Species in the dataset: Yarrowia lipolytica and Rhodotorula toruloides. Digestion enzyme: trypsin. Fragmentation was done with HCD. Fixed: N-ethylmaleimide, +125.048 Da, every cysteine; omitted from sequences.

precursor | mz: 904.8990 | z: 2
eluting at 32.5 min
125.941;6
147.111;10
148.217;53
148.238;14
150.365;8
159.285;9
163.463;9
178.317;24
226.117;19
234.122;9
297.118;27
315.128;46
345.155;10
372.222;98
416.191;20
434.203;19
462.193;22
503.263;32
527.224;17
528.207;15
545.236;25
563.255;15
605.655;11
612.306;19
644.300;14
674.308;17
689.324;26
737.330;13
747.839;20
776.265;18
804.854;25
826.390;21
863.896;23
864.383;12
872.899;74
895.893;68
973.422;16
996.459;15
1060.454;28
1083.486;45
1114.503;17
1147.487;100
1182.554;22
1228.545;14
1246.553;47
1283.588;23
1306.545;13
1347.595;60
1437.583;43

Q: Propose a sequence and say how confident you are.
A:
#1 EANFTVSSM[Oxidation]HGEMPQK [99%]

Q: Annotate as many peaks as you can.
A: {"y1 +K": 147.111, "y3 +PQ": 372.222, "y4 +M": 503.263, "y6 +GE": 689.324, "y7 +H": 826.390, "y8 +M[Oxidation]": 973.422, "y9 +S": 1060.454, "y10 +S": 1147.487, "y11 +V": 1246.553, "y12 +T": 1347.595, "y12^2": 674.308, "y13^2 +F": 747.839, "y14^2 +N": 804.854, "b3 +EAN": 315.128, "b4 +F": 462.193, "b5 +T": 563.255, "b12": 1306.545, "b13 +M": 1437.583, "y9-CH4SO": 996.459, "y10-CH4SO": 1083.486, "y11-CH4SO": 1182.554, "y11-H2O": 1228.545, "b3-H2O": 297.118, "b5-H2O": 545.236, "b6-H2O": 644.300, "a4": 434.203, "prec-CH4SO^2": 872.899, "prec-H2O^2": 895.893, "internal-PQ": 226.117}

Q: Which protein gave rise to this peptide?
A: RNA helicase (RHTO0S_07e08218g, A0A061B629, Rhodotorula toruloides), residues 284 to 299 (other genes whose proteins hold it: 2).